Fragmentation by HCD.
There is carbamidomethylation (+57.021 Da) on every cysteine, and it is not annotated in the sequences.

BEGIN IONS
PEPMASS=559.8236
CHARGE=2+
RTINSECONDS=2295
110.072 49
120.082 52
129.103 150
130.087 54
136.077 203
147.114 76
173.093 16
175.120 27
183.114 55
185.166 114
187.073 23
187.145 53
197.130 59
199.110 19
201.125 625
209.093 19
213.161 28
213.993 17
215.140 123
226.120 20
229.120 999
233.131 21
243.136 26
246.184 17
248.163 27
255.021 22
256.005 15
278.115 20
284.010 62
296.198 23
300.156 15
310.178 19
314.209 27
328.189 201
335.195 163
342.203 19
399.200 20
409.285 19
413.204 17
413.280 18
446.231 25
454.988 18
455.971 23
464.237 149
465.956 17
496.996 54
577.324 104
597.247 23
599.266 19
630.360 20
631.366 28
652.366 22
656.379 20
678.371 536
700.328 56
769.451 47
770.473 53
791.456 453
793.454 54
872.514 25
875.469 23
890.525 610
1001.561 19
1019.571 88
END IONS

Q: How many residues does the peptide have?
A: It contains 10 residues.

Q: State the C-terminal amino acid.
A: Lysine, K.

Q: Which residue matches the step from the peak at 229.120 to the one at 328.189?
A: The distance between the peaks is 99.069, which fits the residue mass of valine (V), 99.068.

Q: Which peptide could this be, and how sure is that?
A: {"VEVITIESTK": "99%"}

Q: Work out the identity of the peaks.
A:
147.114  y(1)
248.163  y(2)
335.195  y(3)
464.237  y(4)
577.324  y(5)
678.371  y(6)
791.456  y(7)
890.525  y(8)
1019.571  y(9)
229.120  b(2)
328.189  b(3)
129.103  y(1)-H2O
130.087  y(1)-NH3
446.231  y(4)-H2O
872.514  y(8)-H2O
1001.561  y(9)-H2O
310.178  b(3)-H2O
201.125  a(2)
185.166  int(VI-CO)
187.145  int(IT-CO)
197.130  int(IT-H2O)
213.161  int(VI)
215.140  int(IT)
243.136  int(IE)
296.198  int(VIT-H2O)
314.209  int(VIT)
342.203  int(EVI)

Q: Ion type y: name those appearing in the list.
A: y1, y2, y3, y4, y5, y6, y7, y8 and y9.